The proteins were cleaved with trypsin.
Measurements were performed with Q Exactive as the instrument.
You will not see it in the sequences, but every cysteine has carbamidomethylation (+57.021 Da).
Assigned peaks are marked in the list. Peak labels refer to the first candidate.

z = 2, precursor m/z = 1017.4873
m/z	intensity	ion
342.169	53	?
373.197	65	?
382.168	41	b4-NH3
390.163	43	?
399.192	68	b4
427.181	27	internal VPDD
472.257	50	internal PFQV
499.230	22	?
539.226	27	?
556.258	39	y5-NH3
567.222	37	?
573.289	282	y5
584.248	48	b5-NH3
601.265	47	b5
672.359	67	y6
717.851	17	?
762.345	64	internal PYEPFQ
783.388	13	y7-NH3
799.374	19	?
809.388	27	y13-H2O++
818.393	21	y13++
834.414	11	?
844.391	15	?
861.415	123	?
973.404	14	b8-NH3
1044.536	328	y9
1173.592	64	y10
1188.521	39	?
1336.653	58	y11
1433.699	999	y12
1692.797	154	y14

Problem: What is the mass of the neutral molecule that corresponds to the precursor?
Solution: Computed: 2032.960 Da. Method: (m/z − 1.00728) × 2.

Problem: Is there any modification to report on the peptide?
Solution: Modified: yes (oxidation on W5).

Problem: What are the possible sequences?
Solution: NNLGW[+15.9949]PYEPFQVPDDVK
Certainty: 0.90
Alternative assignments: none in contention

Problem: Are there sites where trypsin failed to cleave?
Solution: Zero.

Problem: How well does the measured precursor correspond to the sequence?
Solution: The error is +3.4 ppm, given a calculated m/z of 1017.4838.

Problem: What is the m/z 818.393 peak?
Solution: Ion y13++ is the peak at m/z 818.393: the last 13 residues (WPYEPFQVPDDVK), charge 2+.

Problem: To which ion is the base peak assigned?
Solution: At m/z 1433.699 the ion is y12, which denotes the last 12 residues (PYEPFQVPDDVK), charge 1+.